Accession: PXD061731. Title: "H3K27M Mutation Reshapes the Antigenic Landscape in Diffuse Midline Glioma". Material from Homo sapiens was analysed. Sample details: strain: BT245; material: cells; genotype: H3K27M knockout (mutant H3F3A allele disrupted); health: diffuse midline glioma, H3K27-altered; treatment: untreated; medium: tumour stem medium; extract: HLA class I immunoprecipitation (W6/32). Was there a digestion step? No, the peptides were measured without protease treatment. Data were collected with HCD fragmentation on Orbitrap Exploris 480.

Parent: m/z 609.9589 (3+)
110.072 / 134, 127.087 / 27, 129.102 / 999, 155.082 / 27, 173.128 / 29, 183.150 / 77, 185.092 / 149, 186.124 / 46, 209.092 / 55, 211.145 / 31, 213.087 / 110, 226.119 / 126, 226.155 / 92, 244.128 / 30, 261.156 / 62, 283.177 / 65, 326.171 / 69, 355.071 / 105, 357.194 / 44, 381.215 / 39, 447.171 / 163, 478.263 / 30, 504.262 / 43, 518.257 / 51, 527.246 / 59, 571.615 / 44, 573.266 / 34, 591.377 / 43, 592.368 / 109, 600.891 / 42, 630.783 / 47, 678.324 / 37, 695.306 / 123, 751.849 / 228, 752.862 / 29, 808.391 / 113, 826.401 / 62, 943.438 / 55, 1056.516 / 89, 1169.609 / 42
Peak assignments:
y(4)	447.171
y(10)++	573.266
y(11)++	630.783
y(12)++	695.306
y(13)++	751.849
y(14)++	808.391
y(15)+++	571.615
b(2)	213.087
b(3)	326.171
a(2)	185.092
imm. H	110.072
Best candidate: DPIIEDRHGGYKPSDE (prob. 90%)
Molecular formula: C78H118N22O29 | Monoisotopic mass: 1826.8435 Da | Precursor error: +6.2 ppm | Share of listed intensity explained: 32% | Bond coverage: 7 of 15 | Source protein: Creatine kinase B-type (CKB, P12277) | Taxon: Homo sapiens | Measured neutral mass: 1826.855 Da